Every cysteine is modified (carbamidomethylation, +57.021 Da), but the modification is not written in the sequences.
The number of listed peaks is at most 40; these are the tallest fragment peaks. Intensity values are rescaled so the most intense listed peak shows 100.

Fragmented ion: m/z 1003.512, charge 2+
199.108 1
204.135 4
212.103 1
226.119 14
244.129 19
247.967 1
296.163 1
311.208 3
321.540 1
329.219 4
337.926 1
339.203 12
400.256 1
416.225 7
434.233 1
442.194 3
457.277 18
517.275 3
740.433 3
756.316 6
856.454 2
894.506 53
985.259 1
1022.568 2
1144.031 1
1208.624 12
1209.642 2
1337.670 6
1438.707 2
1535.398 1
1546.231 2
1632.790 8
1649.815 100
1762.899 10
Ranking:
1. AATLPNTEGEQPGPSVGPVGK (0.99)
PTMs: none | Monoisotopic mass: 2005.0116 Da | Explained intensity: 87% | Bonds covered: 11 of 20 | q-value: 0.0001 | Protein: Nitric oxide synthase-interacting protein (Nosip, Q9D6T0) | Position in protein: 133-153 | Order not shown by the fragments: A1-T3, P5-N6, G9-E10, P12-G13, P14-V16, P18-V19, G20-K21
Fragment ions: 1649.815: y(17), 894.506: y(10), 244.129: b(3), 457.277: y(5), 226.119: b(3)-18, 1208.624: y(13), 339.203: b(4)-18, 1762.899: y(18), 1632.790: y(17)-17, 1337.670: y(14), 204.135: y(2), 442.194: internal PNTE, 740.433: y(8), 1022.568: y(11), 1438.707: y(15), 400.256: y(4), 212.103: internal PN

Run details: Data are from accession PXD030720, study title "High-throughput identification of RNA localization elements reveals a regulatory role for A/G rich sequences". The material is from Mus musculus. Sample details: material: RNA pull-down eluate from differentiated neuronal cell lysate; extract: desthiobiotinylated RNA affinity purification. Enzyme used for proteolysis: trypsin. The data come from Q Exactive HF. Fragment m/z values are singly charged equivalents where a charge could be assigned, and as recorded otherwise.